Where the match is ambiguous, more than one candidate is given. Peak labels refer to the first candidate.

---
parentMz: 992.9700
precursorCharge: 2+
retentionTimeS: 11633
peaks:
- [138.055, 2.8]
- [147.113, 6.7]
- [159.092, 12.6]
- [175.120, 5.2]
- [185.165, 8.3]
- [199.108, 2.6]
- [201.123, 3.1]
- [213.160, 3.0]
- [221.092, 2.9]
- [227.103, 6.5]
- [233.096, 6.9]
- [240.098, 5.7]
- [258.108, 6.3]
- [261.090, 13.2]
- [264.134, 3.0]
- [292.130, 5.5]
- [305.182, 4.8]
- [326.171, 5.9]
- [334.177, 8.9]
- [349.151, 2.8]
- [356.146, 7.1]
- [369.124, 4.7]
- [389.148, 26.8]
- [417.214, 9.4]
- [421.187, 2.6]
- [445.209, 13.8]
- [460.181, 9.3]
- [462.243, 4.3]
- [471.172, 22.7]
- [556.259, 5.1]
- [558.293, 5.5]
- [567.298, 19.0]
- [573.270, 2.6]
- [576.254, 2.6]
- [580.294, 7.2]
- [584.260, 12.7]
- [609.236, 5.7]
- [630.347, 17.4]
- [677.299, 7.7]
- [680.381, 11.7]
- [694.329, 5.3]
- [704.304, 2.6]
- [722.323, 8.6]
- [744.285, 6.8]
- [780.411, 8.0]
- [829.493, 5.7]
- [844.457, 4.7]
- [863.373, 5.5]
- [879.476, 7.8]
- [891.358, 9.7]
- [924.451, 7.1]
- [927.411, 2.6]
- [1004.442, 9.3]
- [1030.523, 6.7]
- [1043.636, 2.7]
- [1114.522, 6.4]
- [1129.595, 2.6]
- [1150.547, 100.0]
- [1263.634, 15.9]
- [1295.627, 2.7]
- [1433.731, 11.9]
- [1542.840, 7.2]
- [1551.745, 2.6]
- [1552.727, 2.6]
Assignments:
147.113 → y1 +K
567.298 → y4 +C[Carbamidomethyl]FI
680.381 → y5 +I
924.451 → y7 +ED
1150.547 → y9 +PE
1263.634 → y10 +I
1433.731 → y12 +GL
261.090 → b2 +ME
389.148 → b3 +Q
609.236 → b5 +YG
722.323 → b6 +L
704.304 → b6-H2O
233.096 → a2
694.329 → a6
199.108 → internal PE-CO
221.092 → internal YG
227.103 → internal PE
240.098 → internal EQ-H2O
258.108 → internal EQ
264.134 → internal QY-CO
292.130 → internal QY
334.177 → internal YGL
349.151 → internal QYG
356.146 → internal PEE
471.172 → internal PEED
584.260 → internal PEEDI
744.285 → internal PEEDIC[Carbamidomethyl]
Putative peptide: MEQYGLIPEEDIC[Carbamidomethyl]FIK (very high, 99%)
Molecular formula: C89H137N19O28S2; Calculated monoisotopic mass: 1983.9322 Da; Precursor mass error: -3.4 ppm; Bonds covered: 10 of 15; From protein: Deoxynucleoside triphosphate triphosphohydrolase SAMHD1 (SAMHD1, Q9Y3Z3); Precursor neutral mass: 1983.925 Da; Stretches of unproven order: M1-E2, P8-E9, E10-D11, C13-I15

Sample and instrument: The sample was prepared from Homo sapiens. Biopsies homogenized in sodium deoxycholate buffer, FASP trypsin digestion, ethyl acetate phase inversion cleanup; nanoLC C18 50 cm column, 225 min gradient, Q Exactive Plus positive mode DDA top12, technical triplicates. Sample details: material: colon mucosa biopsy (sigmoid); clinical group: ulcerative colitis (non-inflamed tissue); method: nanoLC C18, Q Exactive Plus, positive DDA, label-free. Fragmented using HCD.